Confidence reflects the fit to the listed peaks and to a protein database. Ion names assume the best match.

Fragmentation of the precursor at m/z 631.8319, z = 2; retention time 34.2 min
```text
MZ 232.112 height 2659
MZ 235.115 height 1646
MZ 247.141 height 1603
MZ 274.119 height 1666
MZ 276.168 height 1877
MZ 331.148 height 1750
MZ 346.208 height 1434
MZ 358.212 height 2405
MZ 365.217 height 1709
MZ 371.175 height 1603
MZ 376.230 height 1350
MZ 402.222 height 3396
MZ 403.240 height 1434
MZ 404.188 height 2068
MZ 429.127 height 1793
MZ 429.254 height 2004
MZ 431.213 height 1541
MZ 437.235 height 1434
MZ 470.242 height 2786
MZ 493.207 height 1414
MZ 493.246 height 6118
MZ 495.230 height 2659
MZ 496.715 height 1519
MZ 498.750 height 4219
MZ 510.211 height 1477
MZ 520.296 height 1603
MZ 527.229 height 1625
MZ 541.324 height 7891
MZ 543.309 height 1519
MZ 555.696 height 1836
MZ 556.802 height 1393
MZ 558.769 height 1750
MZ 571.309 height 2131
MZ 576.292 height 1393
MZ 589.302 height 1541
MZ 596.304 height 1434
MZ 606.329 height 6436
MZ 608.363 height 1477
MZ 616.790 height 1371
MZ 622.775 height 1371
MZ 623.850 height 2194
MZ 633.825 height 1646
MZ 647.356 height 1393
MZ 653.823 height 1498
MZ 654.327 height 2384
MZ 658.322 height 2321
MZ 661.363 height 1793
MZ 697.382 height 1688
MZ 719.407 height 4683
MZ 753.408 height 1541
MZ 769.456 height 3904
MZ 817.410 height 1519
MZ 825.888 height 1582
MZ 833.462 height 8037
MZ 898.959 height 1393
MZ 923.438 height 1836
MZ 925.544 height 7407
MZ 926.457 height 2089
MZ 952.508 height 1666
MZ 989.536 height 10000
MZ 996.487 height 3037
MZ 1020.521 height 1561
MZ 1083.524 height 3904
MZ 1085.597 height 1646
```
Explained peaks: b2 = 274.119; b3 = 331.148; y3-CH4SO = 358.212; y4 = 493.246; b5-NH3 = 527.229; y5-NH3 = 589.302; y5 = 606.329; y6 = 719.407; b7-NH3 = 753.408; y7-CH4SO = 769.456; y7 = 833.462; y9-CH4SO = 925.544; b9-NH3 = 952.508; y9 = 989.536
Likeliest peptide: LC(+57.02)GVNLLAQM(+15.99)K
Est. probability: 0.99
Other possibilities: n/a
Formula: C53H95N15O16S2; Monoisotopic mass: 1261.6523 Da; Share of listed intensity explained: 37%; Organism: Caulobacter vibrioides; Observed mass: 1261.649 Da; Residues whose order the peaks leave open: L1-C2, A8-K11

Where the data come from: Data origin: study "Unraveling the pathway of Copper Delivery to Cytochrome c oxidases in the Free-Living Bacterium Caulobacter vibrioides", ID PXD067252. The biological material was derived from Caulobacter vibrioides NA1000. The sample: strain: NA1000; material: whole cells. enzyme=trypsin. Acquired on timsTOF Pro.